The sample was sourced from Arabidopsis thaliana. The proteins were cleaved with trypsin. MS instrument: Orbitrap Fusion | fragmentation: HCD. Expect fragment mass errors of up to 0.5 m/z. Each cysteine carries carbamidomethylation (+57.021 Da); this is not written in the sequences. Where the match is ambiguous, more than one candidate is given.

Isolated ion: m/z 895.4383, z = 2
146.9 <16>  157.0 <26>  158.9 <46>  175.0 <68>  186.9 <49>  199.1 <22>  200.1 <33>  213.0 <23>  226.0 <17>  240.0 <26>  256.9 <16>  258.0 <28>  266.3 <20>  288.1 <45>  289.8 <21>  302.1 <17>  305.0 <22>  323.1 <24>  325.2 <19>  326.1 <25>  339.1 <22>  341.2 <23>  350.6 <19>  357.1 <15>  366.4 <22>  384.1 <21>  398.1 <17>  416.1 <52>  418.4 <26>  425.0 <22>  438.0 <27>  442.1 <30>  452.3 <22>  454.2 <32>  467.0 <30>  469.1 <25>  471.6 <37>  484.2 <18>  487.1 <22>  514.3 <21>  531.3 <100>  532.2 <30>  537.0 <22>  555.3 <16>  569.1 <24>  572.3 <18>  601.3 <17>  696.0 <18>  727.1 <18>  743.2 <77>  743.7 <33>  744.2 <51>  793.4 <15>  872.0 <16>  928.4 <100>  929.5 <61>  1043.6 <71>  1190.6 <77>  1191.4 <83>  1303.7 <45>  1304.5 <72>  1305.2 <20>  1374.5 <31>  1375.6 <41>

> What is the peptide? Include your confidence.
TGEQALFDGQPDLKDR
Reliability: 99%

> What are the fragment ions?
157.0 y1-18
158.9 b2
175.0 y1
288.1 b3
289.8 y2
398.1 b4-18
416.1 b4
418.4 y3
469.1 b5-18
487.1 b5
531.3 y4
532.2 y4 13C
572.3 a6
743.2 y6
928.4 y8
929.5 y8 13C
1043.6 y9
1190.6 y10
1303.7 y11
1374.5 y12